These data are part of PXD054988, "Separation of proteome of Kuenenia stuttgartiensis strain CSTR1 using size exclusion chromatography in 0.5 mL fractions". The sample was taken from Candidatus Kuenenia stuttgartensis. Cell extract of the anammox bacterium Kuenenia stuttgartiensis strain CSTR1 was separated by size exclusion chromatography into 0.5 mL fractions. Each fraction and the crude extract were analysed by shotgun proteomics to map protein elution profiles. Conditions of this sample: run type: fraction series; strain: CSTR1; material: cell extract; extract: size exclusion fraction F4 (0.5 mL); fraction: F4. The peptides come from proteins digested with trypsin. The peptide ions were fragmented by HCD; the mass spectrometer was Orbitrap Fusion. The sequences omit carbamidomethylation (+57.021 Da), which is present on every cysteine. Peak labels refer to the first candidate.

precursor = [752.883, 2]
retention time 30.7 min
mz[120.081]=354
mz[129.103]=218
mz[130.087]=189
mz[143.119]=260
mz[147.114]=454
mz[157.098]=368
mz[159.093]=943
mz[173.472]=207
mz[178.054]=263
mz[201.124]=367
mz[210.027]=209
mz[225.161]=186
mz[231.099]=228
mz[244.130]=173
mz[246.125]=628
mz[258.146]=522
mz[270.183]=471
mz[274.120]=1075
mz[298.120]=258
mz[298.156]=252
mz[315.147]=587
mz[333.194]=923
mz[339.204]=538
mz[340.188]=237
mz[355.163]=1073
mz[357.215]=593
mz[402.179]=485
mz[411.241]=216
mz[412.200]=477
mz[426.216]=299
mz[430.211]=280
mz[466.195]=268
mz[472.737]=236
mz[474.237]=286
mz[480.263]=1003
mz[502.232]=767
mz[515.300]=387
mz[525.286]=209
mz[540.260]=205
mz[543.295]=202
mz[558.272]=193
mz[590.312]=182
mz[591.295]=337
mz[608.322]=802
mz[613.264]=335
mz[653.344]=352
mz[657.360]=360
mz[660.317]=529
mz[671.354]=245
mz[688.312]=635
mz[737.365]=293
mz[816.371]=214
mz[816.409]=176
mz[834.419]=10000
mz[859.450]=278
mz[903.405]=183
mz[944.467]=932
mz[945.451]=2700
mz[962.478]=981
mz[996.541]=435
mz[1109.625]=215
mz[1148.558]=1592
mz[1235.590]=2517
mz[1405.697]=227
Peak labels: 147.114 is y1+ +K, 333.194 is y2+ +W, 480.263 is y3+ +F, 608.322 is y4+ +Q, 737.365 is y5+ +E, 834.419 is y6+ +P, 962.478 is y7+ +Q, 1148.558 is y8+ +W, 1235.590 is y9+ +S, 1405.697 is y11+ +GI, 157.098 is b2+ +VG, 270.183 is b3+ +I, 357.215 is b4+ +S, 543.295 is b5+ +W, 671.354 is b6+ +Q, 130.087 is y1-NH3+, 590.312 is y4-H2O+, 591.295 is y4-NH3+, 816.409 is y6-H2O+, 944.467 is y7-H2O+, 945.451 is y7-NH3+, 472.737 is y7-H2O++, 339.204 is b4-H2O+, 525.286 is b5-H2O+, 653.344 is b6-H2O+, 129.103 is a2+, 515.300 is a5+, 201.124 is internal-IS, 246.125 is internal-SW-CO, 258.146 is internal-GIS, 274.120 is internal-SW, 315.147 is internal-WQ, 355.163 is internal-QPE, 402.179 is internal-SWQ, 412.200 is internal-WQP, 502.232 is internal-PEQF, 688.312 is internal-PEQFW, 120.081 is Imm-F, 159.093 is Imm-W
Plausible peptides: {"VGISWQPEQFWK": "99%"}
Modified residues: none
Explained intensity: 84%
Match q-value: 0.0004
Residues whose order the peaks leave open: none